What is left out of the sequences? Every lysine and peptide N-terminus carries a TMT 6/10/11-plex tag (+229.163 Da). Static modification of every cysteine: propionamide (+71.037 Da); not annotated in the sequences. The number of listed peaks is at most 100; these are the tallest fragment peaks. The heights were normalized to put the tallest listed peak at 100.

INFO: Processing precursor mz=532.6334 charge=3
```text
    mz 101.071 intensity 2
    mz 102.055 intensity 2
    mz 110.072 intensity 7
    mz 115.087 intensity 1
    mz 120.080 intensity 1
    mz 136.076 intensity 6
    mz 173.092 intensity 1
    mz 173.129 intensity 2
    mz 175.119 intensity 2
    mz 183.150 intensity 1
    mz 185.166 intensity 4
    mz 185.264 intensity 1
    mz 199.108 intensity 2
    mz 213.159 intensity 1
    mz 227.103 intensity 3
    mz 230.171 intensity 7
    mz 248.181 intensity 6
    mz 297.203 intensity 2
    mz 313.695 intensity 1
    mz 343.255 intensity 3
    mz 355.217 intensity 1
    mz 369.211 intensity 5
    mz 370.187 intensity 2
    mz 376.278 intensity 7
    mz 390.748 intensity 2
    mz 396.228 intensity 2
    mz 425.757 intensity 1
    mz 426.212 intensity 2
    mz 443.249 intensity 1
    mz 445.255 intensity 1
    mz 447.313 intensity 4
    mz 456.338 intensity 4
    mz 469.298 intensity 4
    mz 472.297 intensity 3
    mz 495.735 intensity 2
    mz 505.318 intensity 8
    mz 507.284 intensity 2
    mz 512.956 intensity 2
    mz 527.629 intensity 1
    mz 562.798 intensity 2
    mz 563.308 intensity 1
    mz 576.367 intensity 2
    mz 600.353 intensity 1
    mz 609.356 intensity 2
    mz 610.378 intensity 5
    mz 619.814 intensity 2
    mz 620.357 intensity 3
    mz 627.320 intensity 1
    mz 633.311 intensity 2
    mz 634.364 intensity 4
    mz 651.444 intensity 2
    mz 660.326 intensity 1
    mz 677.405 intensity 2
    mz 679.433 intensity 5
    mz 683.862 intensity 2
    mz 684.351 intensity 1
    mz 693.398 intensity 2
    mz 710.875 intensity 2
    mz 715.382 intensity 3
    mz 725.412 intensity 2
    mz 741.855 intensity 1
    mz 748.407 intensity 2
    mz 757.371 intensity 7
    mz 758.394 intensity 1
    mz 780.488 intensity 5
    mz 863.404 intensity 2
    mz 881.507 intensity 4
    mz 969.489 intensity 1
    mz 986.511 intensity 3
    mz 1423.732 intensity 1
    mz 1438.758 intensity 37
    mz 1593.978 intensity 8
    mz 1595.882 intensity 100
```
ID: LEQDRDYAK
Estimated confidence: 90%
Other candidates: none found
Modifications: only the fixed ones; Elemental formula: C64[13C]8H116N16[15N]2O22; Monoisotopic mass: 1594.8721 Da; Species: Mus musculus
Peak identities: 101.071: Imm-Q, 102.055: Imm-E, 136.076: Imm-Y, 230.171: whole tag, 343.255: b1, 376.278: y1, 447.313: y2, 472.297: b2, 562.798: y7 2+, 600.353: b3, 610.378: y3, 627.320: y8 2+, 715.382: b4, 725.412: y4, 881.507: y5, 969.489: b6-NH3, 986.511: b6, 1595.882: p

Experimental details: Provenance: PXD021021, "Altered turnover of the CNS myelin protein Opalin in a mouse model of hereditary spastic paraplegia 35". Organism of origin: Mus musculus. Recorded for this sample: material: brain myelin; mixed conditions: wild type and FA2H knockout at 6, 13 and 17 months. The digestion used trypsin. The mass spectrometer used for acquisition was LTQ Orbitrap Velos. Where isotope peaks gave a fragment's charge, it was converted to its singly charged m/z.